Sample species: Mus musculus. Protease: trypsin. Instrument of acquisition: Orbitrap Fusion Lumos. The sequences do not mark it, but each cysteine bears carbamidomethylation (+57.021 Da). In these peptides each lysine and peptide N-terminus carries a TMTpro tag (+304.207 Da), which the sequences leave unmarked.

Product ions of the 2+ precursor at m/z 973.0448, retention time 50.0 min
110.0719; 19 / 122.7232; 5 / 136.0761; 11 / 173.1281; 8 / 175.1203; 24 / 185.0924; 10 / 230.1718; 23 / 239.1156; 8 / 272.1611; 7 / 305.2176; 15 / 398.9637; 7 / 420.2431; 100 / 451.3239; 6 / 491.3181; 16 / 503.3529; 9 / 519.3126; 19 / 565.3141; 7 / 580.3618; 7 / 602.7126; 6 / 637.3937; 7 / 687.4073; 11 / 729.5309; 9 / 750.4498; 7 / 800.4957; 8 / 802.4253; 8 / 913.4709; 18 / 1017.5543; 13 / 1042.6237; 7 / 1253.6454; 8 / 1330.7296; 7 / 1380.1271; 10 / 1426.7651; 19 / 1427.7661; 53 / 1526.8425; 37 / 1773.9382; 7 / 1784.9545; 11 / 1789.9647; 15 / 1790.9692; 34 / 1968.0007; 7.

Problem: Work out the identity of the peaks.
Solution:
175.1203	y1
802.4253	y6
1426.7651	y12
420.2431	b1
519.3126	b2
687.4073	b4
800.4957	b5
1042.6237	b7
491.3181	a2
110.0719	immonium H
305.2176	cleaved tag

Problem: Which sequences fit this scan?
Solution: DVPALEITHTFLER [99%]